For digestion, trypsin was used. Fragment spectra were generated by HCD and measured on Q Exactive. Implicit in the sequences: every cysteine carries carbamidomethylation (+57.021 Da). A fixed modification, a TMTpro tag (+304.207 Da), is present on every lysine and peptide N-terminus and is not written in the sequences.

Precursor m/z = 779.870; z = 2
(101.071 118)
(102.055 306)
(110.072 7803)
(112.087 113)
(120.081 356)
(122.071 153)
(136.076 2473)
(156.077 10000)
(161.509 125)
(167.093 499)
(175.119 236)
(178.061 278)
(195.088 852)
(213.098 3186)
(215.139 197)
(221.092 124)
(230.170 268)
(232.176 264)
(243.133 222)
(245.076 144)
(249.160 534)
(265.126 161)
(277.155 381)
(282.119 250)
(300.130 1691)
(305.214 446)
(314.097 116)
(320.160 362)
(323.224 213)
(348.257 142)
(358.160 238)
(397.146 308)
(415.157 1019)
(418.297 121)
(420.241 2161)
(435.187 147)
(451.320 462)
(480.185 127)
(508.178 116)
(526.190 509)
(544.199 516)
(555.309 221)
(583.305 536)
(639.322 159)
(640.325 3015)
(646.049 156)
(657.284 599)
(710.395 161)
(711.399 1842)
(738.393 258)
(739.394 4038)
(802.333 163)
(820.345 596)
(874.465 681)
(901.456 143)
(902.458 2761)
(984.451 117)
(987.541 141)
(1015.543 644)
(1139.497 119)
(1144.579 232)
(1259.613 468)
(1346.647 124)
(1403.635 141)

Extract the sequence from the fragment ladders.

For the precursor at m/z 779.870 in charge state 2+, the neutral mass is 1557.725 Da.

y series (read from the C-terminus; start 19.018, water plus a proton):
y1 156.077: +137.059 = H
y2 213.098: +57.021 = G
y3 300.130: +87.032 = S
y4 415.157: +115.027 = D
y5 544.199: +129.042 = E
y6 657.284: +113.085 = L/I
y7 820.345: +163.061 = Y
y ion 1139.497: +319.152 = a gap (could be R + Y, in either order)
Interval from the last y ion to the full peptide (MH+): 419.24 = D with the terminal +304.21

b series, N-terminal residue first, counted from a proton (1.007):
b1 420.241: +419.234 = D with the terminal +304.21
b2 583.305: +163.064 = Y
b3 640.325: +57.020 = G
b4 739.394: +99.069 = V
b5 902.458: +163.064 = Y
b6 1015.543: +113.085 = L/I
b7 1144.579: +129.036 = E
b8 1259.613: +115.034 = D
b9 1346.647: +87.034 = S
Last b ion to MH+ minus water: 194.08 = a gap (could be G + H, in either order)

Record: peptide DYGVYLEDSGH, matched; mass 1557.727 Da, calculated. Caveat: nothing in these steps tells L from I.

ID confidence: 99%
Peaks accounted for: 156.077 y(1), 213.098 y(2), 300.130 y(3), 415.157 y(4), 544.199 y(5), 657.284 y(6), 820.345 y(7), 1139.497 y(10), 420.241 b(1), 583.305 b(2), 640.325 b(3), 739.394 b(4), 902.458 b(5), 1015.543 b(6), 1144.579 b(7), 1259.613 b(8), 1346.647 b(9), 195.088 y(2)-H2O, 282.119 y(3)-H2O, 397.146 y(4)-H2O, 526.190 y(5)-H2O, 802.333 y(7)-H2O, 555.309 a(2), 711.399 a(4), 874.465 a(5), 987.541 a(6), 215.139 int LE-CO, 221.092 int YG, 243.133 int LE, 245.076 int ED, 249.160 int YL-CO, 277.155 int YL, 320.160 int YGV, 358.160 int LED, 102.055 Imm-E, 110.072 Imm-H, 136.076 Imm-Y, 305.214 tag ion